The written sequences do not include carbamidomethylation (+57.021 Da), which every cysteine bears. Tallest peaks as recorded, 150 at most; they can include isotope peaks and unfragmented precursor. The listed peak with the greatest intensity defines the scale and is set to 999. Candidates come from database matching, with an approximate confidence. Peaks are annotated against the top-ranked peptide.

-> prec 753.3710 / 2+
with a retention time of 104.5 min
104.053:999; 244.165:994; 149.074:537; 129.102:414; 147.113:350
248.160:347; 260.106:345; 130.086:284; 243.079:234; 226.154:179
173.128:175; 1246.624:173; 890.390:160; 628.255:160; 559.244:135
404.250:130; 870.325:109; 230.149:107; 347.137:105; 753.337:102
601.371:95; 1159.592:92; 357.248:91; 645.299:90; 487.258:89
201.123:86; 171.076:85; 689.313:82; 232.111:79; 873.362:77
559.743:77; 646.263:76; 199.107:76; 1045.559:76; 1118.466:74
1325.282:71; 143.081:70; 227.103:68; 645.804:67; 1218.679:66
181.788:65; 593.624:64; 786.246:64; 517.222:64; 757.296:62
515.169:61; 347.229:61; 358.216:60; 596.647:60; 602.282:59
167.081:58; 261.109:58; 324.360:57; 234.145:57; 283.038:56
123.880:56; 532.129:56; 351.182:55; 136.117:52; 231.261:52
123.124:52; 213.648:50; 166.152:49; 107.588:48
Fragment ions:
- 147.113: y1 +K
- 244.165: y2 +P
- 357.248: y3 +I
- 601.371: y5 +ML
- 1045.559: y9
- 1159.592: y10 +N
- 1246.624: y11 +S
- 260.106: b2 +MQ
- 347.137: b3 +S
- 129.102: y1-H2O
- 130.086: y1-NH3
- 226.154: y2-H2O
- 243.079: b2-NH3
- 232.111: a2
- 358.216: int(MLI)
- 487.258: int(LEML)
- 104.053: immonium M
- 261.109: b2 iso1
Ranking:
- MQSNSDLEMLIPK: 0.99
Formula: C63H108N16O22S2
Calculated monoisotopic mass: 1504.7266 Da
Bond coverage: 7 of 12
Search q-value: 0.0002
Protein's organism: Sparus aurata
Observed mass: 1504.727 Da
Stretches of unproven order: M1-Q2, S5-E8, M9-L10

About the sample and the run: The sample derives from Sparus aurata. The sample: material: liver; trial: hypoxia; time: 48 h. The enzyme used for digestion was trypsin. Spectra from Q Exactive.